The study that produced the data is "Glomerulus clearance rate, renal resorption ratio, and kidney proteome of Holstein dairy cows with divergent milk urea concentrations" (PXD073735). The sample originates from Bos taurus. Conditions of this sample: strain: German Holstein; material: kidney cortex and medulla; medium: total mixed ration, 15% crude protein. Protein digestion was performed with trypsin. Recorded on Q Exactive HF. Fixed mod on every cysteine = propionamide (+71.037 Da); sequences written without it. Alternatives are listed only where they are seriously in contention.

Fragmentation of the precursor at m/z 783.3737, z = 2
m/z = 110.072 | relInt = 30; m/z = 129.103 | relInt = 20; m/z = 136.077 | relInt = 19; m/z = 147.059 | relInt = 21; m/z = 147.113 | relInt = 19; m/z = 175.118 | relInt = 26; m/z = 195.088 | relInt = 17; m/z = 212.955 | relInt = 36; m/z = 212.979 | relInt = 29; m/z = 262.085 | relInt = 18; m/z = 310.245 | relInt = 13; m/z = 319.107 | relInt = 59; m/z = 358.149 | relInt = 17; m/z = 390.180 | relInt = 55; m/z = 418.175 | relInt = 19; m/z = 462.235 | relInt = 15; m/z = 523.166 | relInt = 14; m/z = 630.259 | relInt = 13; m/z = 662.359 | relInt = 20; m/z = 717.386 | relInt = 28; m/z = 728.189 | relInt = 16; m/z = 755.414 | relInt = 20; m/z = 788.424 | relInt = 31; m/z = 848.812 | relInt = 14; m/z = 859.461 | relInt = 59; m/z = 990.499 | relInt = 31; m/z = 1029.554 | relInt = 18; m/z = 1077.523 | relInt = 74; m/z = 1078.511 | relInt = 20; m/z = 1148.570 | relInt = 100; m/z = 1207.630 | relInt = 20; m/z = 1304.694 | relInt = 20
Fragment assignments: 175.118: y1 +R, 717.386: y7, 788.424: y8 +A, 859.461: y9 +A, 990.499: y10 +M, 1077.523: y11 +S, 1148.570: y12 +A, 262.085: b2 +CS, 319.107: b3 +G, 418.175: b4 +V, 147.059: a1, 390.180: a4
Call: CSGVASMAAAAVETAR, firm
Formula: C62H108N20O23S2 | Theoretical neutral mass: 1564.7338 Da | Precursor error: -0.6 ppm | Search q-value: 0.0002 | Protein: Nicotinate-nucleotide pyrophosphorylase [carboxylating] (QPRT, Q3T063) | Residues: 111-126 | Species: Bos taurus